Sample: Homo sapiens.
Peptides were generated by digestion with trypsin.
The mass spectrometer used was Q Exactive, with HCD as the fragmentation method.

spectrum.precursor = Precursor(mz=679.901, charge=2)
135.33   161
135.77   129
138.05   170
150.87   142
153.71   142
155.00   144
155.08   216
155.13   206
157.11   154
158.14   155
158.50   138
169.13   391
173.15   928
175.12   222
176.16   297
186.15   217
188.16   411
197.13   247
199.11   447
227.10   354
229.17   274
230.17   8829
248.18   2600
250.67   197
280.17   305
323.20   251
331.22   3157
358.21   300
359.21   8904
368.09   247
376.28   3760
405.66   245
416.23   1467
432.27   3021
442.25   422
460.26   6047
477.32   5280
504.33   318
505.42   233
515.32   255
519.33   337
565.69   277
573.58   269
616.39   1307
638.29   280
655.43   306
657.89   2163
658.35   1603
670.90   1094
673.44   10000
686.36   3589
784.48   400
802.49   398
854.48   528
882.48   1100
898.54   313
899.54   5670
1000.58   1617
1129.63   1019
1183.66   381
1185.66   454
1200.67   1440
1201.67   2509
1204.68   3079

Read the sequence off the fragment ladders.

Precursor (2+) at m/z 679.901: neutral mass 1357.787 Da.

y fragments, read from the C-terminus, starting with one water and one proton (19.018):
y1 376.28: +357.26 = K(+229.16)
y2 477.32: +101.04 = T
y4 673.44: +196.12 = a mass that would fit P + V
y5 802.49: +129.05 = E
y6 899.54: +97.05 = P
y7 1000.58: +101.04 = T
From the end of the y ladder to the whole peptide (MH+): 358.21 = E with the terminal +229.16

Reading from the N-terminal end, the b series starts at a proton (1.007):
b1 359.21: +358.20 = E with the terminal +229.16
b2 460.26: +101.05 = T
b4 686.36: +226.10 = a mass that would fit E + P
b6 882.48: +196.12 = a mass that would fit P + V
From the final b ion to the full peptide (MH+, water subtracted): 458.30 = a mass that would fit K(+229.16) + T

Sequence with mass gaps: [TMT6plex]-ETPE(196.12 Da)TK[TMT6plex].

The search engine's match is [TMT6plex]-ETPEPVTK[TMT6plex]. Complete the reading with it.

196.12 Da is PV, whose residues add up to 196.121.
Peptide mass: 1357.786 Da (calculated).

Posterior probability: 99%
Matched peaks: 169.13 (internal PV-CO), 197.13 (internal PV), 199.11 (internal TP), 227.10 (internal PE), 230.17 (tag ion), 331.22 (a1), 359.21 (b1), 376.28 (y1), 432.27 (a2), 442.25 (b2-H2O), 460.26 (b2), 477.32 (y2), 655.43 (y4-H2O), 670.90 (p-H2O 2+), 673.44 (y4), 686.36 (b4), 784.48 (y5-H2O), 802.49 (y5), 854.48 (a6), 882.48 (b6), 899.54 (y6), 1000.58 (y7)